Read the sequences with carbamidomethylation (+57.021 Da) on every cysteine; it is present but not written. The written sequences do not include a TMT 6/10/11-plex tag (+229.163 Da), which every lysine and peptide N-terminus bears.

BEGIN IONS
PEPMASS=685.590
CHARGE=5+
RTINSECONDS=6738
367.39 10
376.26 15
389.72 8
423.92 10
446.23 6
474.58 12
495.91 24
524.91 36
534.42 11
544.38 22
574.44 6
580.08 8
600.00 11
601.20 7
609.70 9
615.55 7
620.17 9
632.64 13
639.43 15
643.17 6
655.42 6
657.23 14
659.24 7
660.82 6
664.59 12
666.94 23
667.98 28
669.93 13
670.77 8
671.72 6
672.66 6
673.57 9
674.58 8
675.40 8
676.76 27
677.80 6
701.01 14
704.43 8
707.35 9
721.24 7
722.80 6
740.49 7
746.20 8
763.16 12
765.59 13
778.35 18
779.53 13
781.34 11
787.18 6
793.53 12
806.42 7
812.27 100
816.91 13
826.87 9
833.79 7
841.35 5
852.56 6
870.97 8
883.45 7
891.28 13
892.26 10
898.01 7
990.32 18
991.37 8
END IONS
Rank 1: MCLAADVPLIESGTAGYLGQVTTIKK
Probability correct: 0.99
Modified residues: only the fixed ones
Elemental formula: C144[13C]12H262N33[15N]3O44S2
Matched intensity: 30%
Cleavages seen: 8 of 25
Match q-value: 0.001
Observed mass: 3422.914 Da
Order not shown by the fragments: M1-D6, P8-L18, G19-Q20
Explained peaks: 367.39 is y2++, 376.26 is y1, 423.92 is y3++, 524.91 is y5++, 574.44 is y6++, 666.94 is y8++, 812.27 is y19+++, 891.28 is b6, 990.32 is b7, 991.37 is b7 13C

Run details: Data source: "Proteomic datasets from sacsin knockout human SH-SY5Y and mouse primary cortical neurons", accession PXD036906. The sample was obtained from Mus musculus. Proteins were subjected to digestion with trypsin. The fragments were produced by CID. Fragments were measured at unit resolution, so match them within 0.5 m/z.